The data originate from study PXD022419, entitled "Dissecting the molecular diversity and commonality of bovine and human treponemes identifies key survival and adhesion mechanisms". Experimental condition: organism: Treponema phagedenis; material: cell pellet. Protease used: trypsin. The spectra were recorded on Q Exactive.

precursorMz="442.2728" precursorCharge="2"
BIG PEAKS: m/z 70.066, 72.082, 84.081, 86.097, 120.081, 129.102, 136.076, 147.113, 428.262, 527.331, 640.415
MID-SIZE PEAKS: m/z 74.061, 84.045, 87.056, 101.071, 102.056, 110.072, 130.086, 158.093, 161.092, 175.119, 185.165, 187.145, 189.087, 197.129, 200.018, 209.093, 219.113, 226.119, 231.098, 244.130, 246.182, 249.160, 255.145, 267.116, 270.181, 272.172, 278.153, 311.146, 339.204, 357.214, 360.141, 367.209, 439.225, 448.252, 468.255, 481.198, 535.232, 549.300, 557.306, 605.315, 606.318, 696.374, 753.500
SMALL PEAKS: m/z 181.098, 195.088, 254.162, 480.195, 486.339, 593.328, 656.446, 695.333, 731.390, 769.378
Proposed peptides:
#1 DKLVGVPR - confident, 99%
Formula: C39H70N12O11
Calculated monoisotopic mass: 882.5287 Da
Precursor mass error: +2.7 ppm
Explained intensity: 45%
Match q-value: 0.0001
From protein: Alcohol dehydrogenase, iron-dependent (FUT82_01120, A0A0B7GWS6)
Order taken from the database: D1-K2, G5-V6
Peak identities: [(175.119, "y1"), (272.172, "y2"), (428.262, "y4"), (527.331, "y5"), (640.415, "y6"), (244.130, "b2"), (357.214, "b3"), (158.093, "y1-NH3"), (254.162, "y2-H2O"), (255.145, "y2-NH3"), (226.119, "b2-H2O"), (339.204, "b3-H2O"), (270.181, "LVG internal"), (70.066, "Imm-P"), (72.082, "Imm-V"), (84.081, "Imm-K-NH3"), (86.097, "Imm-L/I")]